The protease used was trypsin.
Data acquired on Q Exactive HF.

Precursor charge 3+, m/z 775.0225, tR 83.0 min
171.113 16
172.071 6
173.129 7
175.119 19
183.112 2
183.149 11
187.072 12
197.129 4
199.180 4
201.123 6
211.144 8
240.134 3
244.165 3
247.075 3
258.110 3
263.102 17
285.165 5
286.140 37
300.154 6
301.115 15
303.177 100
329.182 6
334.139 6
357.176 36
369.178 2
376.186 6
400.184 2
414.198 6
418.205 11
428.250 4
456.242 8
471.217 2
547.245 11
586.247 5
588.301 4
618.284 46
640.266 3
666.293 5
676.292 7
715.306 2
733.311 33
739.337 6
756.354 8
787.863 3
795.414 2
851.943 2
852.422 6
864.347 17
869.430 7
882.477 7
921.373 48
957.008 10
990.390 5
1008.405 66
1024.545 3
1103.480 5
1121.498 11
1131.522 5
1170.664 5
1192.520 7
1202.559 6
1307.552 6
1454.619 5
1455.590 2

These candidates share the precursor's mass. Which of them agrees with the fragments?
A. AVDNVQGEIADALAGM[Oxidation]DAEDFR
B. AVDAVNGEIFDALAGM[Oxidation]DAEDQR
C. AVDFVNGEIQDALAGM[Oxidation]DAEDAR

AVDAVNGEIFDALAGM[Oxidation]DAEDQR, candidate B. Matched b and y fragment ions: 4 for A, 19 for B and 4 for C.

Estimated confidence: high
Fragment assignments: 175.119 (y1) | 303.177 (y2) | 418.205 (y3) | 547.245 (y4) | 618.284 (y5) | 733.311 (y6) | 1008.405 (y9) | 1121.498 (y10) | 1192.520 (y11) | 1307.552 (y12) | 1454.619 (y13) | 171.113 (b2) | 286.140 (b3) | 357.176 (b4) | 456.242 (b5) | 756.354 (b8) | 869.430 (b9) | 1131.522 (b11) | 1202.559 (b12) | 285.165 (y2-H2O) | 715.306 (y6-H2O) | 990.390 (y9-H2O) | 1103.480 (y10-H2O) | 739.337 (b8-NH3) | 852.422 (b9-NH3) | 329.182 (a4) | 428.250 (a5) | 172.071 (NG internal) | 187.072 (DA internal) | 263.102 (FD internal) | 300.154 (GEI internal) | 301.115 (NGE internal) | 334.139 (FDA internal) | 376.186 (IFD internal) | 400.184 (DAVN internal) | 414.198 (NGEI internal)